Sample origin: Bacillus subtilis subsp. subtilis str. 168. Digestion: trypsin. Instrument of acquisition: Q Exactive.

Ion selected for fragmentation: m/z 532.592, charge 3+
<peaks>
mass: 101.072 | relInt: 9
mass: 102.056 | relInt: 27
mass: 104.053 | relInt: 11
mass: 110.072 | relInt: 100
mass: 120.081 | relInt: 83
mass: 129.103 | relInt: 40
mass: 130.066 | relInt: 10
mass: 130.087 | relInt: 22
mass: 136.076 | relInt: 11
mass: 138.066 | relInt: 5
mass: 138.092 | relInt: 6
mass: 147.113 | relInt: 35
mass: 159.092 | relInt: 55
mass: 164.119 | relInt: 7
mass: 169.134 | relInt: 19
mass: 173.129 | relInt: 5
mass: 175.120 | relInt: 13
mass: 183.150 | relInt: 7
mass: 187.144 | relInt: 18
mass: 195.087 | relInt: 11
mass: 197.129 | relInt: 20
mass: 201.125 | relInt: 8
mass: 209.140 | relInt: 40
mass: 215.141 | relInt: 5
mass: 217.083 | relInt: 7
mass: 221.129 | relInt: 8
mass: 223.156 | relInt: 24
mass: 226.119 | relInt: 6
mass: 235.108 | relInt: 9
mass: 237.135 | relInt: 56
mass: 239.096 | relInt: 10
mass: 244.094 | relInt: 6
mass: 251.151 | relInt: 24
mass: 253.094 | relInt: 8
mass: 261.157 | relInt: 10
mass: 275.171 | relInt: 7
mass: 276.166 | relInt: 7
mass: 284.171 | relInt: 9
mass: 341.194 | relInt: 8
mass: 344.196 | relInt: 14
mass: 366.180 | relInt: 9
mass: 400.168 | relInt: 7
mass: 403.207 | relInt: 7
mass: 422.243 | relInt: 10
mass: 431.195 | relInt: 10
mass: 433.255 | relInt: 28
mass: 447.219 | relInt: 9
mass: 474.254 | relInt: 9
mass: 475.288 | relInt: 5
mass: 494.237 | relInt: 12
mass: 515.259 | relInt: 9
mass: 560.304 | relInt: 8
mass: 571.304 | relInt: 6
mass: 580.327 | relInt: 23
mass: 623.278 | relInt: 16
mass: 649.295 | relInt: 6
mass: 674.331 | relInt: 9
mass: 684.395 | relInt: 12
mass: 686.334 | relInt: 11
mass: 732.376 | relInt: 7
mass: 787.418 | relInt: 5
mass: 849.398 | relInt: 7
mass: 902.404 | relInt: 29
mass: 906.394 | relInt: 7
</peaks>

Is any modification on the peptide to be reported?
None.

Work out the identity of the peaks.
y1 +K	147.113
y2 +Q	275.171
y3 +F	422.243
y5 +DH	674.331
y6 +L	787.418
b2 +HI	251.151
b4 +NE	494.237
b5 +E	623.278
y1-H2O	129.103
y1-NH3	130.087
a2	223.156
LDH internal	366.180
imm Q	101.072
imm E	102.056
imm H	110.072
imm F	120.081
imm W	159.092

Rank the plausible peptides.
HINEEWLDHFQK (confidence 99%)

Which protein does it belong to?
Dynamin-like protein A (dynA, P54159), residues 1041 to 1052.

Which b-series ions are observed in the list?
b2, b4 and b5.